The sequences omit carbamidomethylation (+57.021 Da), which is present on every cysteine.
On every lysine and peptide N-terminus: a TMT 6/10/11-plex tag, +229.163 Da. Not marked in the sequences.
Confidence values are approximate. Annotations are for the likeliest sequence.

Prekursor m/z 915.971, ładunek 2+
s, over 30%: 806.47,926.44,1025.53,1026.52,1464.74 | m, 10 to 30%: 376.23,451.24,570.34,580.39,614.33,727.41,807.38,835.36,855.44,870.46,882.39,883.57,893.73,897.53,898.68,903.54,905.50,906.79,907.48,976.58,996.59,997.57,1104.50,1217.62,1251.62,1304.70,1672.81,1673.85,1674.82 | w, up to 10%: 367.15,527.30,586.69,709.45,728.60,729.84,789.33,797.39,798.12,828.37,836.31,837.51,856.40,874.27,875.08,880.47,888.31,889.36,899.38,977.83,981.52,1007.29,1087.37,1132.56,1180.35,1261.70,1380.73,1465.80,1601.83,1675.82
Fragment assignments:
451.24,y3
580.39,y4
806.47,y6
905.50,y7
976.58,y8
1104.50,y9
1217.62,y10
1304.70,y11
1464.74,y12
367.15,b1
527.30,b2
614.33,b3
727.41,b4
855.44,b5
926.44,b6
1025.53,b7
1251.62,b9
1380.73,b10
789.33,y6-NH3
837.51,b5-H2O
906.79,prec-H2O²⁺
728.60,b4 iso1
807.38,y6 iso1
856.40,b5 iso1
1026.52,b7 iso1
Sequence: HCSLQAVPEEIYR
Confidence in the match: confident
Competing matches: none
Bonds covered: 9 of 12
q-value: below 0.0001
Protein: Protein scribble homolog (SCRIB, Q14160)
Taxon: Homo sapiens
Observed mass: 1829.927 Da
Order not shown by the fragments: P8-E9, I11-R13

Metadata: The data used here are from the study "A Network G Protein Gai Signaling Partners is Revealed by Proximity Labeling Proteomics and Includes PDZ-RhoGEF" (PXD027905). The sample was sourced from Homo sapiens. Reduction with DTT, chloroacetamide alkylation, trypsin digestion, C18 desalting, TMT10plex labeling, pooled, high-pH reversed-phase fractionation into 8 fractions; nano-LC C18 50 cm, Orbitrap Fusion, multinotch SPS-MS3 quantitation. Digestion was done with trypsin. Instrument: Orbitrap Fusion; fragmentation: CID. Fragments were measured at unit resolution, so match them within 0.5 m/z.